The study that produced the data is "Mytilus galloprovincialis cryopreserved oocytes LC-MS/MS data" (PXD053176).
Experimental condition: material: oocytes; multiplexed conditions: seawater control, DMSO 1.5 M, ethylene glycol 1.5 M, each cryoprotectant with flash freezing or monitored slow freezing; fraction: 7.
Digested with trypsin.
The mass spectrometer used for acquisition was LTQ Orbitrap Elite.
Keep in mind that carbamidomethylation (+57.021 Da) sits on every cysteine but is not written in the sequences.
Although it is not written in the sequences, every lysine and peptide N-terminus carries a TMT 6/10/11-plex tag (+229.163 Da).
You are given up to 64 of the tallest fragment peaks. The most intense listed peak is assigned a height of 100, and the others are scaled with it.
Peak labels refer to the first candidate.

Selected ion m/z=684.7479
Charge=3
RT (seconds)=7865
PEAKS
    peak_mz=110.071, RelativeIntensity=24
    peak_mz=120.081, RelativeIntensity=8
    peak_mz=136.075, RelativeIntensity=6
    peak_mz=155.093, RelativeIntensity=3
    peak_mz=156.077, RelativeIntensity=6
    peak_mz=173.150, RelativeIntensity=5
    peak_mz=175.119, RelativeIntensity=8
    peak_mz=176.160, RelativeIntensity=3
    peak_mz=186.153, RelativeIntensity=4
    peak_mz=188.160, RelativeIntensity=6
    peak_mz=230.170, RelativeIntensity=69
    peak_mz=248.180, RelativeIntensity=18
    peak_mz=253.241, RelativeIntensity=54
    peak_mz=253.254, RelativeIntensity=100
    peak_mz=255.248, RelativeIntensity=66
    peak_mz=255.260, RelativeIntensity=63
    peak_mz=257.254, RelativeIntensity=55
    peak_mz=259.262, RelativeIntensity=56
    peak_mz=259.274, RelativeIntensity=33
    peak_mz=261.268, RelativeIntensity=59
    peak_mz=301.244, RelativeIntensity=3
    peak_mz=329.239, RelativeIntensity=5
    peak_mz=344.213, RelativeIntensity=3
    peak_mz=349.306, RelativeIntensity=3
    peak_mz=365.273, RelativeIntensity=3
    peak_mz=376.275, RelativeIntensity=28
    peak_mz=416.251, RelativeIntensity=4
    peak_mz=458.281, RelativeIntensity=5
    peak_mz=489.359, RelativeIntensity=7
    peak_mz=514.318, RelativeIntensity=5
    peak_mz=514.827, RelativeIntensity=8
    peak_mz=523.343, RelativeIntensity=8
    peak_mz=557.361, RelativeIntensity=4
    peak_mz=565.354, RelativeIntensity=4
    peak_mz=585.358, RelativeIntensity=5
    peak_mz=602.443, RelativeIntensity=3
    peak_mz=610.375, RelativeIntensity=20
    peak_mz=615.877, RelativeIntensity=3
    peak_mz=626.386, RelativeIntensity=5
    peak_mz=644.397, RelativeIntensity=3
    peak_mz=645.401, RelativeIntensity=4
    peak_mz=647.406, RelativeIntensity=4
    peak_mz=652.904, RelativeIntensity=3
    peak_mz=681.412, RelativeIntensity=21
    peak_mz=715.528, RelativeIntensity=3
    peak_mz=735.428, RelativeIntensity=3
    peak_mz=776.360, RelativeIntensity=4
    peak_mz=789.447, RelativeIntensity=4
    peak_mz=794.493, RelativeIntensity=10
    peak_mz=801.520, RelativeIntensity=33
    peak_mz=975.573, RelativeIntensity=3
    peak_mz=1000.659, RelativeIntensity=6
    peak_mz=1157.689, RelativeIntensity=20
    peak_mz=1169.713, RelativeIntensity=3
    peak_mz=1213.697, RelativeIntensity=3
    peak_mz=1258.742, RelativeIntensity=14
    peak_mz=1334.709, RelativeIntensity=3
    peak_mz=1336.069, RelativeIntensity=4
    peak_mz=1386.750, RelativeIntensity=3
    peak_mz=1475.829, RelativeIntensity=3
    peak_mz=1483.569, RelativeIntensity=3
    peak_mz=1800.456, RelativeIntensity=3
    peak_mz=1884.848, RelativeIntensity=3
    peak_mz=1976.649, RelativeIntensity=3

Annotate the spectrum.
376.275 (y1 +K), 523.343 (y2 +F), 610.375 (y3 +S), 681.412 (y4 +A), 794.493 (y5 +L), 329.239 (b1 +V), 801.520 (b3 +KD), 514.827 (b5^2+ +IN), 1157.689 (b6 +E), 1258.742 (b7 +T), 301.244 (a1), 120.081 (imm. F), 230.170 (whole tag)

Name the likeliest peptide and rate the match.
VKDINETLASFK, almost certain

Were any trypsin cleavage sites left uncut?
1 found, after K2.

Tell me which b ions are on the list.
b1, b3, b5, b6 and b7.

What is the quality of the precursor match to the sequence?
Since the calculated m/z is 684.7485, the error works out to -0.8 ppm.

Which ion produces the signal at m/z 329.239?
m/z 329.239, ion b1, the first residue (V), charge 1+.